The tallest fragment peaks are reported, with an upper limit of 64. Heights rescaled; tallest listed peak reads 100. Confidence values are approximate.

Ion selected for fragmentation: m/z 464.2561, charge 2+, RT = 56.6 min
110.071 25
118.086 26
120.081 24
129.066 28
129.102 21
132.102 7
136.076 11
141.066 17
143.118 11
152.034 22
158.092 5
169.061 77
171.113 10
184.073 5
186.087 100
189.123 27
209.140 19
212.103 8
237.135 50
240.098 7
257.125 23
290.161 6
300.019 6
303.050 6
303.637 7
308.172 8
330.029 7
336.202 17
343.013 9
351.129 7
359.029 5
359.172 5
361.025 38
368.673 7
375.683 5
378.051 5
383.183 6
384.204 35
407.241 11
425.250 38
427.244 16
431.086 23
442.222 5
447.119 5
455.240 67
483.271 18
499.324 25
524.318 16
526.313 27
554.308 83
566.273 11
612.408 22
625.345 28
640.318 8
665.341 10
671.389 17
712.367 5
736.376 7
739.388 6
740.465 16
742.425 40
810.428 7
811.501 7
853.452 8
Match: GQAFVHVAV (99%)
Modified residues: none | Formula: C43H66N12O11 | Theoretical neutral mass: 926.4974 Da | Backbone bonds with an ion: 7 of 8 | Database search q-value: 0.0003 | Source protein: Transmembrane protein 187 (TMEM187, Q14656) | Protein positions: 6-14 | Residues whose order the peaks leave open: G1-Q2
Interpreted peaks: y1 118.086, y2 189.123, y4 425.250, y5 524.318, y6 671.389, y7 742.425, b2 186.087, b3 257.125, b6 640.318, b7 739.388, b8 810.428, y2-18 171.113, y4-18 407.241, y8-17 853.452, b2-17 169.061, b3-17 240.098, a2 158.092, HVA internal 308.172, VHV internal 336.202, FVH internal 384.204, AFVH internal 455.240, FVHV internal 483.271, immonium H 110.071, immonium F 120.081
Looks chimeric with: KVLSALQAV, charge 2, m/z 464.79; its peaks: b5 499.324, b6 612.408, b7 740.465, b8 811.501

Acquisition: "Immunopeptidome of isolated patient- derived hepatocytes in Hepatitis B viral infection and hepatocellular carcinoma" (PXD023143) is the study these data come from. Sample source (organism): Homo sapiens. The sample: extract: HLA-I bound peptides (immunoprecipitation). No enzymatic digestion preceded the measurement of these peptides. Run on Orbitrap Fusion Lumos, fragmented with HCD.